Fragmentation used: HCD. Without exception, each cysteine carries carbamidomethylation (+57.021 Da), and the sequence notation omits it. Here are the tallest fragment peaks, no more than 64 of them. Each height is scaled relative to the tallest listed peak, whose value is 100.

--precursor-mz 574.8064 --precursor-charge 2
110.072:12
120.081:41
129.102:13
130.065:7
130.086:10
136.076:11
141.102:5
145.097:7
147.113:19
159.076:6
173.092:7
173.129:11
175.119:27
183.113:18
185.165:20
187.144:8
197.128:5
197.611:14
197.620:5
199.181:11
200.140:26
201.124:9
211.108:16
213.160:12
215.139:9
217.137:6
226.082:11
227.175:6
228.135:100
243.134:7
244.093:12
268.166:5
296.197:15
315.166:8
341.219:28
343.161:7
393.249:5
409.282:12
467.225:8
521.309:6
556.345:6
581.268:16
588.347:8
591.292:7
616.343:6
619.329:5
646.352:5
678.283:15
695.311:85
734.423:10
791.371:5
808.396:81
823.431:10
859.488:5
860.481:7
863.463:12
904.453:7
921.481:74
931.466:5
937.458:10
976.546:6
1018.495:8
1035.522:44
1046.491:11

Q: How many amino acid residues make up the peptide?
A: 9 residues.

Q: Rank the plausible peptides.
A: {"INLLNNYQ(+0.98)R": 0.95}

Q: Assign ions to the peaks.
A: {"228.135": "b2", "695.311": "y5", "808.396": "y6", "921.481": "y7", "1035.522": "y8", "341.219": "b3", "175.119": "y1", "200.140": "a2", "581.268": "y4", "211.108": "b2-NH3", "678.283": "y5-NH3", "136.076": "immonium Y", "199.181": "internal LL-CO", "1018.495": "y8-NH3", "467.225": "y3", "904.453": "y7-NH3", "227.175": "internal LL", "791.371": "y6-NH3"}